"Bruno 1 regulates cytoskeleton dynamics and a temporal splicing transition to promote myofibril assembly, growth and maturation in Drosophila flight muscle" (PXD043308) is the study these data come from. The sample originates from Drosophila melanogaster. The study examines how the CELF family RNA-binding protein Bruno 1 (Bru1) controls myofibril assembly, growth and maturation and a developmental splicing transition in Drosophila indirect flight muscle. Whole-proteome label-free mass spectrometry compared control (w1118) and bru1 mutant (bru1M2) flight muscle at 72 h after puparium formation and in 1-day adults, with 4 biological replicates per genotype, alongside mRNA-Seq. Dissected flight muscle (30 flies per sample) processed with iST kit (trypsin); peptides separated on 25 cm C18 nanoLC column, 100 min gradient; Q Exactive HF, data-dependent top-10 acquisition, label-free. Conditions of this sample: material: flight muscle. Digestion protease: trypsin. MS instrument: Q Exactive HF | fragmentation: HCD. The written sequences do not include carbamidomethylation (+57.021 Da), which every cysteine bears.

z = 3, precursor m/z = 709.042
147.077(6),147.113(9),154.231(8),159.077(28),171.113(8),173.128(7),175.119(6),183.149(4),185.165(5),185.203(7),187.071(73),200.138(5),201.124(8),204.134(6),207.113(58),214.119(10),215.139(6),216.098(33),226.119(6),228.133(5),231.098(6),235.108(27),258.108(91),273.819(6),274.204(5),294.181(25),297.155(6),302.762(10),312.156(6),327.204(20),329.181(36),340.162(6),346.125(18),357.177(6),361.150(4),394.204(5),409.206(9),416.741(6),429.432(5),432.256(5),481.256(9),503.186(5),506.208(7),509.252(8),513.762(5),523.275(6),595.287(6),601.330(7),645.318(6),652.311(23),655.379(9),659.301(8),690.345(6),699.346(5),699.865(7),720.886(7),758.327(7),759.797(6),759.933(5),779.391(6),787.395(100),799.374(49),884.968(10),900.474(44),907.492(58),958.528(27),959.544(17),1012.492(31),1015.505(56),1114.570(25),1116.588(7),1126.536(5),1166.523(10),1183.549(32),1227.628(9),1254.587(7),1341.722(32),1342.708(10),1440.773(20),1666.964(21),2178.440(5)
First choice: GEAVSQIVNLVDIPEEERK
Match confidence: 99%
Molecular formula: C91H153N25O33; Calculated mass: 2124.1063 Da; Matched intensity: 41%; Observed mass: 2124.104 Da
Peak identities: {"147.11": "y1", "159.08": "a2", "187.07": "b2", "258.11": "b3", "327.20": "int. IVN", "329.18": "a4", "357.18": "b4", "394.20": "y6²⁺", "432.26": "y3", "690.35": "y5", "720.89": "y12²⁺", "787.40": "y6", "884.97": "y15²⁺", "900.47": "y7", "1015.51": "y8", "1114.57": "y9", "1440.77": "y12"}